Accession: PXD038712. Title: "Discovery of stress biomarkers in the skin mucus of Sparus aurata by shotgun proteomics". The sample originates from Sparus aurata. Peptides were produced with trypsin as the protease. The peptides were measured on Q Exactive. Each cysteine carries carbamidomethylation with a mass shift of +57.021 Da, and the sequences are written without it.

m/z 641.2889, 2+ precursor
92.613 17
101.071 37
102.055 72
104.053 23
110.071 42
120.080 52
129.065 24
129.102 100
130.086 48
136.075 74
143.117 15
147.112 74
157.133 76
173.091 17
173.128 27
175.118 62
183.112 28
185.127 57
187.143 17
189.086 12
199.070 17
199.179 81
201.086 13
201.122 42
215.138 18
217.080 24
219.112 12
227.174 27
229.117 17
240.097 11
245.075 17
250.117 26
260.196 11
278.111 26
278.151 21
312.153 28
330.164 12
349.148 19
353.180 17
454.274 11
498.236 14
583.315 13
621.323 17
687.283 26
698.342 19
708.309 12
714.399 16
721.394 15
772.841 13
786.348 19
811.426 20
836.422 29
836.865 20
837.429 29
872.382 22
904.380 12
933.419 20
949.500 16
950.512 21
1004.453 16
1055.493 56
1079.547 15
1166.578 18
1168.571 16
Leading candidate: NYAFVHMEDR
Match confidence: 99%
Close rivals: nothing close
Precursor error: +1.9 ppm | Bonds covered: 5 of 9 | From protein: RNA binding motif protein 4.3 (LOC115589474, A0A671XUQ8) | Location: 36-45
Ions assigned: 102.055 = immonium E | 104.053 = immonium M | 110.071 = immonium H | 120.080 = immonium F | 136.075 = immonium Y | 175.118 = y1 | 250.117 = a2 | 278.111 = b2 | 349.148 = b3 | 687.283 = y5 | 786.348 = y6 | 933.419 = y7 | 1004.453 = y8